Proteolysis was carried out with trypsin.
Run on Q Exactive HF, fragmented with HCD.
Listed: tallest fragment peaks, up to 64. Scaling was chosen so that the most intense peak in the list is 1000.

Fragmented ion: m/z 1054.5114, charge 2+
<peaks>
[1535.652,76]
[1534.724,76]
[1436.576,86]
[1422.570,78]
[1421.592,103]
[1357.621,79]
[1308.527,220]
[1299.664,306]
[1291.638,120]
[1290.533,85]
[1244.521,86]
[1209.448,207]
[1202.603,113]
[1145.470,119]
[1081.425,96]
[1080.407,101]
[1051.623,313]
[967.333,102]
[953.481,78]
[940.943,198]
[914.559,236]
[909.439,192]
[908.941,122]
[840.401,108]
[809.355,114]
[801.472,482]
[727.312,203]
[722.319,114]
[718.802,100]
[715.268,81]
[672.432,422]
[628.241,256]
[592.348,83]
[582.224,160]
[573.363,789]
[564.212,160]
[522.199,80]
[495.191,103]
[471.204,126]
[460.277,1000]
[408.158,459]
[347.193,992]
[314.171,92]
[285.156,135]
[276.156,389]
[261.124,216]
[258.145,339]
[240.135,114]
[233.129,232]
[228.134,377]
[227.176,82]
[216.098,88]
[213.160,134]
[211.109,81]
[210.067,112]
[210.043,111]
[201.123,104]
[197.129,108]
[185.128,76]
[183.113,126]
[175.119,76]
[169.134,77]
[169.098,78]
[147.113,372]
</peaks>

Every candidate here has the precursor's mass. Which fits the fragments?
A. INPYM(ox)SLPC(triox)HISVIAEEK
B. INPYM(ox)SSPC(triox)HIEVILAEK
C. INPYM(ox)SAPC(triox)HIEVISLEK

Which one? B, INPYM(ox)SSPC(triox)HIEVILAEK. Compare the matched b and y ions: 5 for A, 18 for B and 5 for C.

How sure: fairly high
Annotation:
m/z 147.113: y1
m/z 185.128: internal-LA
m/z 211.109: b2-NH3
m/z 213.160: internal-VI
m/z 227.176: internal-IL
m/z 228.134: b2
m/z 233.129: internal-PY-CO
m/z 258.145: y2-H2O
m/z 261.124: internal-PY
m/z 276.156: y2
m/z 314.171: internal-LAE
m/z 347.193: y3
m/z 408.158: internal-PYM(ox)
m/z 460.277: y4
m/z 495.191: internal-PYM(ox)S
m/z 522.199: internal-NPYM(ox)
m/z 573.363: y5
m/z 582.224: internal-PYM(ox)SS
m/z 628.241: internal-PC(triox)HIE
m/z 672.432: y6
m/z 718.802: b12++
m/z 722.319: b6
m/z 727.312: internal-PC(triox)HIEV
m/z 801.472: y7
m/z 809.355: b7
m/z 908.941: y16-CH4SO++
m/z 909.439: y16-CH4SO++ isotope
m/z 914.559: y8
m/z 940.943: y16++
m/z 1051.623: y9
m/z 1202.603: y10
m/z 1299.664: y11
m/z 1436.576: b12
m/z 1535.652: b13